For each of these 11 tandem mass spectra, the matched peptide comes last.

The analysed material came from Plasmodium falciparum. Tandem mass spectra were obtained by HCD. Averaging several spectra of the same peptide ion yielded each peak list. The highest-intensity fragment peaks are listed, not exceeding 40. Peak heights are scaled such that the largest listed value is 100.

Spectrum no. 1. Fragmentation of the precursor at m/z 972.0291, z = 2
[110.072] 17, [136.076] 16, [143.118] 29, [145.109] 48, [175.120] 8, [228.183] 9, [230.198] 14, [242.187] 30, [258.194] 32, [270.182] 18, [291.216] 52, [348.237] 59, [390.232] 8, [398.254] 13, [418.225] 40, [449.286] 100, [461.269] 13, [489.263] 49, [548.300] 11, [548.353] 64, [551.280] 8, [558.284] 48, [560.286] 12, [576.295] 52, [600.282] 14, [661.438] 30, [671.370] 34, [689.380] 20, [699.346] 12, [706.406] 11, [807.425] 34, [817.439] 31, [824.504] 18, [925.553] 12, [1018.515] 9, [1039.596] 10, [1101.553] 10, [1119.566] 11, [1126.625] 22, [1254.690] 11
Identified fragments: imm(Y) at 136.08; tag ion at 145.11; a1 at 230.20; b1 at 258.19; y1 at 291.22; y2 at 348.24; a2 at 390.23; b2 at 418.23; y3 at 449.29; a3 at 461.27; b3 at 489.26; a4 at 548.30; y4 at 548.35; b4-H2O at 558.28; b4 at 576.30; y5 at 661.44; b5-H2O at 671.37; b5 at 689.38; b6 at 817.44; y6 at 824.50; y7 at 925.55; b8 at 1018.52; y8 at 1039.60; b9-H2O at 1101.55; b9 at 1119.57; y9 at 1126.63; y10 at 1254.69
Best hit: [iTRAQ4plex]-LC[Carbamidomethyl]ASLQSNTYIVTGK[iTRAQ4plex]
Chance of being right: 0.99
Share of listed intensity explained: 79%

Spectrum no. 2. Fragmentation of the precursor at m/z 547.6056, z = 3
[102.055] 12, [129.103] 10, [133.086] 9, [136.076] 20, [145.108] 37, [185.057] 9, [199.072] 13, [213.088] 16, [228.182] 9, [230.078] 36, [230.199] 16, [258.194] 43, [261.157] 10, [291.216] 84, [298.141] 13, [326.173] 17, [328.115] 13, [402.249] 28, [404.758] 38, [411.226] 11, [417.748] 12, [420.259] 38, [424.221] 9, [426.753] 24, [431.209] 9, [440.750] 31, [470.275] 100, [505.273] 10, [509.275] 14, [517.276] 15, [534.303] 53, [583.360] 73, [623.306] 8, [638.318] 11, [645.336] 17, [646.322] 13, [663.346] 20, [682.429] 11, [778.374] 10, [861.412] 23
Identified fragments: imm(E) at 102.06; tag ion at 145.11; int PD at 213.09; a1 at 230.20; b1 at 258.19; y1 at 291.22; int PDL at 326.17; y2-H2O at 402.25; y2 at 420.26; y6-H3PO4++ at 431.21; b3 at 470.28; y3-NH3 at 517.28; y3 at 534.30; b4 at 583.36; y4-H2O at 645.34; y4-NH3 at 646.32; y4 at 663.35; b5 at 682.43; y5 at 778.37; y6-H3PO4 at 861.41
Best hit: [iTRAQ4plex]-IPDLVT[Phospho]DENEK[iTRAQ4plex]
Chance of being right: 0.99
Share of listed intensity explained: 67%

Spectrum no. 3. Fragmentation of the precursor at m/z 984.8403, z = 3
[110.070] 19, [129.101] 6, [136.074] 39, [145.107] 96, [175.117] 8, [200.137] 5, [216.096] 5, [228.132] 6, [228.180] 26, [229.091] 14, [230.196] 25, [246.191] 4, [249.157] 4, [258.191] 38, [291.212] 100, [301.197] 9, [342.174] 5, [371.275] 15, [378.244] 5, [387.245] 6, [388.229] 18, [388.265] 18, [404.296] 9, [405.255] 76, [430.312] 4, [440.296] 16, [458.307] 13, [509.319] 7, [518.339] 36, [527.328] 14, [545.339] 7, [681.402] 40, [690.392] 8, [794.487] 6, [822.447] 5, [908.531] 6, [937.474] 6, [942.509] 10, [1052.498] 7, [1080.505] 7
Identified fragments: imm(Y) at 136.07; tag ion at 145.11; int NI-CO at 200.14; int NT at 216.10; int NI at 228.13; int NN at 229.09; a1 at 230.20; b1 at 258.19; y1 at 291.21; int NNI at 342.17; b2 at 371.28; y2-H2O at 387.25; y2-NH3 at 388.23; y2 at 405.26; a3 at 430.31; b3-H2O at 440.30; b3 at 458.31; y3 at 518.34; b4-H2O at 527.33; b4 at 545.34; y4 at 681.40; b5-H2O at 690.39; y5 at 794.49; b6 at 822.45; y6 at 908.53; b7 at 937.47; b8 at 1052.50
Best hit: [iTRAQ4plex]-ILSSYNDDYNK[iTRAQ4plex]NNTNNIYINK[iTRAQ4plex]
Chance of being right: 0.99
Share of listed intensity explained: 82%

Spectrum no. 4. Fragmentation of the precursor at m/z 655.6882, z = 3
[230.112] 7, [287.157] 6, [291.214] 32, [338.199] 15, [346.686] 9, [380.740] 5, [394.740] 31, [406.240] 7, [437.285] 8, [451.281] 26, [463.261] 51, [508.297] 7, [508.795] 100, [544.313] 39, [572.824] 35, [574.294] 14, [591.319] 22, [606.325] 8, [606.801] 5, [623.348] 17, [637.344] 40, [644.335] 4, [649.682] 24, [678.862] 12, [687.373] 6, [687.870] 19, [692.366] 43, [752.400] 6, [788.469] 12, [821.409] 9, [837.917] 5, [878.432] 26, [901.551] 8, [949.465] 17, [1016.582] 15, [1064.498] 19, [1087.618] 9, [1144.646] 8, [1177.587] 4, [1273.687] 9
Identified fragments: int TQ at 230.11; y4-H2O++ at 287.16; y1 at 291.21; b3++ at 338.20; y5++ at 346.69; b4++ at 394.74; y2 at 406.24; b5++ at 451.28; y3 at 463.26; b6++ at 508.80; b7++ at 544.31; b8++ at 572.82; y4-NH3 at 574.29; y4 at 591.32; b9++ at 637.34; precursor-H2O+++ at 649.68; b10-H2O++ at 678.86; b10++ at 687.87; y5 at 692.37; b4 at 788.47; y6 at 821.41; b13++ at 837.92; y7 at 878.43; b5 at 901.55; y8 at 949.47; b6 at 1016.58; y9 at 1064.50; b7 at 1087.62; b8 at 1144.65; y10 at 1177.59; b9 at 1273.69
Best hit: [iTRAQ4plex]-K[iTRAQ4plex]EELLDAGETQGDK[iTRAQ4plex]
Chance of being right: 0.99
Share of listed intensity explained: 91%

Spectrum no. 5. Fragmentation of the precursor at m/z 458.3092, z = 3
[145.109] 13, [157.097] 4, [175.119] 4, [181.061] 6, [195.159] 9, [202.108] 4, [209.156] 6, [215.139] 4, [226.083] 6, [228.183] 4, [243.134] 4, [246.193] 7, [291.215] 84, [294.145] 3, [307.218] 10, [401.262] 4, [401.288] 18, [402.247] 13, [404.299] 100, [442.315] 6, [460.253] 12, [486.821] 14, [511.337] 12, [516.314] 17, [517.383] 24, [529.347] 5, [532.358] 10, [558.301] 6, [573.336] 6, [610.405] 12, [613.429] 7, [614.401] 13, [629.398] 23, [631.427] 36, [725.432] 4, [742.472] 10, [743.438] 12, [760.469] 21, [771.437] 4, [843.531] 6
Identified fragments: tag ion at 145.11; y1 at 175.12; b1++ at 209.16; b3-H2O++ at 307.22; y3 at 401.29; b6++ at 486.82; y4 at 516.31; b3-H2O at 613.43; y5 at 629.40; y7 at 843.53
Best hit: [iTRAQ4plex]-K[iTRAQ4plex]ITILDLLR
Chance of being right: 0.99
Share of listed intensity explained: 21%

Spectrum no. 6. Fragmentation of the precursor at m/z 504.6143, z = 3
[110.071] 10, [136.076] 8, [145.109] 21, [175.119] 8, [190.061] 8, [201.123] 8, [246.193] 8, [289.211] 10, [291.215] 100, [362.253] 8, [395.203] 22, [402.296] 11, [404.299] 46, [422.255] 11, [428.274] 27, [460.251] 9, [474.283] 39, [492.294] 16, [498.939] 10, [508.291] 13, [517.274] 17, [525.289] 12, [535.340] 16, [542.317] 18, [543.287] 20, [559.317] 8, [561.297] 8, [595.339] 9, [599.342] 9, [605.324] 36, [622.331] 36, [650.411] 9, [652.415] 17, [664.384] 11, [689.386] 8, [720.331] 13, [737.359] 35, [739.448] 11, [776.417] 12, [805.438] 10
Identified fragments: imm(H) at 110.07; tag ion at 145.11; int IS at 201.12; y1 at 291.22; y2 at 428.27; b3-H2O at 474.28; b3 at 492.29; precursor-NH3+++ at 498.94; y3-NH3 at 525.29; y3 at 542.32; b4-H2O at 605.32; y4 at 689.39; y5 at 776.42; b6-H2O at 805.44
Best hit: [iTRAQ4plex]-IFSMISFNHK[iTRAQ4plex]
Chance of being right: 0.99
Share of listed intensity explained: 46%

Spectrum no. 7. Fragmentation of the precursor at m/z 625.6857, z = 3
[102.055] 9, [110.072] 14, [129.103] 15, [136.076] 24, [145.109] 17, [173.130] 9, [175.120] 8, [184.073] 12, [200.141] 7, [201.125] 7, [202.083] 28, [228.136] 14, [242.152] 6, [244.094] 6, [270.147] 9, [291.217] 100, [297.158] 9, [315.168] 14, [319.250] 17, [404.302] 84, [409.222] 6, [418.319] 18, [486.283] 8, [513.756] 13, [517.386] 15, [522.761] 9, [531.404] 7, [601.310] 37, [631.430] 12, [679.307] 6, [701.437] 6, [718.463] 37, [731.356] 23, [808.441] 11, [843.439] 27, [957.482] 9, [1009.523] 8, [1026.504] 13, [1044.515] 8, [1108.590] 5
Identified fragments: imm(E) at 102.06; tag ion at 145.11; int SI-CO at 173.13; int NS-H2O at 184.07; int IN-CO at 200.14; int SI at 201.13; int NS at 202.08; int IN at 228.14; y1 at 291.22; int INS-H2O at 297.16; int INS at 315.17; y2 at 404.30; b3 at 486.28; y3 at 517.39; b4 at 601.31; y4 at 631.43; y5-NH3 at 701.44; y5 at 718.46; b6 at 843.44; b7 at 957.48; b8-H2O at 1026.50; b8 at 1044.52
Best hit: [iTRAQ4plex]-LNNDEINSISNIIK[iTRAQ4plex]
Chance of being right: 0.99
Share of listed intensity explained: 70%

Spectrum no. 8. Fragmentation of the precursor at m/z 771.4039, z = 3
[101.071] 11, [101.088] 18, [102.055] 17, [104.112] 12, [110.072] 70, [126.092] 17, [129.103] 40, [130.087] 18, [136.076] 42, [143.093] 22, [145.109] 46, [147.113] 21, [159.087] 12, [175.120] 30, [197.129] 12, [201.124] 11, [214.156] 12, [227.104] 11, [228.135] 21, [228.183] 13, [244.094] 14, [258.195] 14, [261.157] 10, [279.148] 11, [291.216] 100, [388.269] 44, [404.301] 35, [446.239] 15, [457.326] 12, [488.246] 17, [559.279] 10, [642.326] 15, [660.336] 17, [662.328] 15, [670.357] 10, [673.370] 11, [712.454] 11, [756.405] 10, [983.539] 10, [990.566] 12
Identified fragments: imm(E) at 102.06; imm(H) at 110.07; tag ion at 145.11; b1 at 258.20; y1 at 291.22; y2 at 404.30; a3 at 457.33; b5 at 712.45; y7 at 990.57
Best hit: [iTRAQ4plex]-LNIINDDNEHNEETIIK[iTRAQ4plex]
Chance of being right: 0.90
Share of listed intensity explained: 37%

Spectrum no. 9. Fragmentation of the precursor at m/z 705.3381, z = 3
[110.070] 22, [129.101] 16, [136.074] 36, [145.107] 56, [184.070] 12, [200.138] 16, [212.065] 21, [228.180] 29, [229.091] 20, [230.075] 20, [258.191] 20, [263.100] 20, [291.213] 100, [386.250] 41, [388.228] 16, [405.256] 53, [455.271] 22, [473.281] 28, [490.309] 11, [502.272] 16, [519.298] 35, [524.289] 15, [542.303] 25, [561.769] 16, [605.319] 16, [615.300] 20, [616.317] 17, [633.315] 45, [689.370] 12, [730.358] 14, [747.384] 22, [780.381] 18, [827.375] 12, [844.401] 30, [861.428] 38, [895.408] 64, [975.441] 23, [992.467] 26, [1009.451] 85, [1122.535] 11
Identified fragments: tag ion at 145.11; int NN at 229.09; int DN at 230.08; b1 at 258.19; int FD at 263.10; y1 at 291.21; b2 at 386.25; y2-NH3 at 388.23; y2 at 405.26; b3-H2O at 455.27; b3 at 473.28; y3-NH3 at 502.27; y3 at 519.30; a4 at 605.32; b4-H2O at 615.30; y4-NH3 at 616.32; b4 at 633.32; y5-NH3 at 730.36; y5 at 747.38; b5 at 780.38; y6-NH3 at 844.40; y6 at 861.43; b6 at 895.41; y7-NH3 at 975.44; y7 at 992.47; b7 at 1009.45; b8 at 1122.54
Best hit: [iTRAQ4plex]-LQSC[Carbamidomethyl]FDNIMNNNNNK[iTRAQ4plex]
Chance of being right: 0.99
Share of listed intensity explained: 78%

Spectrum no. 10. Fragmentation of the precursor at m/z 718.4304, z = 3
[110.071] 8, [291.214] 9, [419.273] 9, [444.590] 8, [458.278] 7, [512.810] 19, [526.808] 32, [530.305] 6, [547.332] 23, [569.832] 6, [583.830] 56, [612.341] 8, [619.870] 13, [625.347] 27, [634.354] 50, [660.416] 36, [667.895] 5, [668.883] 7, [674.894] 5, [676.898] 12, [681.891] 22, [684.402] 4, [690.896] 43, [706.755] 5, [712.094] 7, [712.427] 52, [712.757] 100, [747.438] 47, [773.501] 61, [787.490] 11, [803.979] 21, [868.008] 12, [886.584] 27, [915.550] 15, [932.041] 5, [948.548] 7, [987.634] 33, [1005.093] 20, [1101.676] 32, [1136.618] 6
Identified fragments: imm(H) at 110.07; y1 at 291.21; y2 at 419.27; b5++ at 458.28; b6++ at 526.81; y3-NH3 at 530.31; y3 at 547.33; b7++ at 583.83; y9++ at 619.87; b8-H2O++ at 625.35; b8++ at 634.35; y4 at 660.42; y10-H2O++ at 674.89; b9-H2O++ at 681.89; b9++ at 690.90; precursor-H2O+++ at 712.43; precursor-NH3+++ at 712.76; b10++ at 747.44; y5 at 773.50; b4 at 787.49; b11++ at 803.98; b12++ at 868.01; y6 at 886.58; b5 at 915.55; b13++ at 932.04; y13++ at 948.55; y7 at 987.63; y8 at 1101.68
Best hit: [iTRAQ4plex]-IK[iTRAQ4plex]QEQHNTILIQQK[iTRAQ4plex]
Chance of being right: 0.99
Share of listed intensity explained: 88%

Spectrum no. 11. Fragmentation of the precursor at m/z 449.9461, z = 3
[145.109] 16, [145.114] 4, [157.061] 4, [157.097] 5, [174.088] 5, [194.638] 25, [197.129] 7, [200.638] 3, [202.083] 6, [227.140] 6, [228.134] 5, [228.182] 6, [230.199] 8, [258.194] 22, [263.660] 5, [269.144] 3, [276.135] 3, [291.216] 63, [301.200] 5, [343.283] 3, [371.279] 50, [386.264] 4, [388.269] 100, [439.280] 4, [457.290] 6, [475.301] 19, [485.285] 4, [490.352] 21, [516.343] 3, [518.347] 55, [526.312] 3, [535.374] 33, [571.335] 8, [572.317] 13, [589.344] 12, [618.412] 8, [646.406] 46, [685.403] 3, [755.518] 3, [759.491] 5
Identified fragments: tag ion at 145.11; int NS-CO at 174.09; y2++ at 194.64; int NS at 202.08; int LN at 228.13; a1 at 230.20; b1 at 258.19; int FQ at 276.14; y1 at 291.22; a2 at 343.28; b2 at 371.28; y2 at 388.27; y3-H2O at 457.29; y3 at 475.30; a3 at 490.35; b3 at 518.35; y4-H2O at 571.34; y4-NH3 at 572.32; y4 at 589.34; a4 at 618.41; b4 at 646.41; y5-NH3 at 685.40; b5 at 759.49
Best hit: [iTRAQ4plex]-LLFQLNSPK[iTRAQ4plex]
Chance of being right: 0.99
Share of listed intensity explained: 84%